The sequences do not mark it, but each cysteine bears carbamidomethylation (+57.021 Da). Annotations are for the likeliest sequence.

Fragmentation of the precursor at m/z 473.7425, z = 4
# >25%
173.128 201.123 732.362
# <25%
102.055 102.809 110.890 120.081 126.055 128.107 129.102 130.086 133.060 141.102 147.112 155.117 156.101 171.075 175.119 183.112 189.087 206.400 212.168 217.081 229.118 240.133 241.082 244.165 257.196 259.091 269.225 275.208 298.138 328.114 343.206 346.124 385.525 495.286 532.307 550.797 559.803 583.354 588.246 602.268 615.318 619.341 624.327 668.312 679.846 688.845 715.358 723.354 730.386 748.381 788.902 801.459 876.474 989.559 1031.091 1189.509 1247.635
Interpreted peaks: 147.112 is y1 +K, 275.208 is y2 +K, 532.307 is y4 +QE, 619.341 is y5 +S, 748.381 is y6 +E, 876.474 is y7 +K, 989.559 is y8 +I, 495.286 is y8^2, 559.803 is y9^2 +E, 1247.635 is y10 +E, 624.327 is y10^2, 688.845 is y11^2 +E, 732.362 is y12^2 +S, 788.902 is y13^2 +I, 229.118 is b2 +DI, 129.102 is y1-H2O, 130.086 is y1-NH3, 257.196 is y2-H2O, 550.797 is y9-H2O^2, 615.318 is y10-H2O^2, 679.846 is y11-H2O^2, 723.354 is y12-H2O^2, 298.138 is b3-H2O, 201.123 is a2, 189.087 is int(SE-CO), 217.081 is int(SE), 241.082 is int(EE-H2O), 259.091 is int(EE), 328.114 is int(SEE-H2O), 346.124 is int(SEE), 102.055 is immonium E
Putative IDs:
1. DISISEEEIKESQEKK	99%
Modifications: none
Chemical formula: C79H134N20O33
Precursor error: -0.7 ppm
Explained intensity: 66%
Cleavages seen: 13 of 15
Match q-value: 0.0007
Organism: Mus musculus
Observed mass: 1890.941 Da
Stretches of unproven order: D1-I2, Q13-E14

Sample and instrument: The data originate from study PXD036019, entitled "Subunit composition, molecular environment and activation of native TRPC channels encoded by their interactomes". The study covers Mus musculus and Rattus norvegicus. The proteins underwent trypsin digestion.